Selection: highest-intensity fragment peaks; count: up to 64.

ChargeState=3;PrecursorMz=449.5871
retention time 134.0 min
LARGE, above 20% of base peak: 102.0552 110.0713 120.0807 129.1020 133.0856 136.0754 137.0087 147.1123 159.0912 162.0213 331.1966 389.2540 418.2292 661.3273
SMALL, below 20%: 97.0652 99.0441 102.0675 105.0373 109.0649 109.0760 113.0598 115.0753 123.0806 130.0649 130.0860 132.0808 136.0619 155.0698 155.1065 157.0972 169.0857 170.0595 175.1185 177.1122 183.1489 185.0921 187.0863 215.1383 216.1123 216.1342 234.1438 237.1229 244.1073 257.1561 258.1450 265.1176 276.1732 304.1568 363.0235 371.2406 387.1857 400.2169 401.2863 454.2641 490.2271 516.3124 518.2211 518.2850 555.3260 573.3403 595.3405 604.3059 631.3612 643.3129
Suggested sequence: FKIPSLGWSPSK [99%]
Modifications: none | Formula: C65H99N15O16 | Theoretical neutral mass: 1345.7394 Da | Mass error: +0.0 ppm | Backbone bonds with an ion: 9 of 11 | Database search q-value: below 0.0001 | Protein match: AHNAK nucleoprotein 2 (AHNAK2, A0A5F7ZVU6) | Neutral mass: 1345.739 Da
Annotated peaks: {"y1-H2O+": 129.10, "y3+": 331.20, "imm W": 159.09, "y6+": 661.33, "y4+": 418.23, "imm F": 120.08, "y1+": 147.11, "b3+": 389.25, "y1-NH3+": 130.09, "b2+": 276.17, "b5+": 573.34, "y2+": 234.14, "y5+": 604.31, "b5-H2O+": 555.33, "y3-H2O++": 157.10, "y6-H2O+": 643.31, "internal-SLG": 258.15, "y2-H2O+": 216.13, "y2-NH3++": 109.06, "y4-H2O+": 400.22, "b3-H2O+": 371.24}

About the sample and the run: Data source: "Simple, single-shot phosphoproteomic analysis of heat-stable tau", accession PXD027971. Species in the dataset: Macaca mulatta and Rattus norvegicus. Sample conditions: material: dorsolateral prefrontal cortex; time: 25.3 years of age; age group: aged; extract: heat-stable fraction, total lysate (unenriched). The protease used was trypsin. The instrument in this experiment was Q Exactive.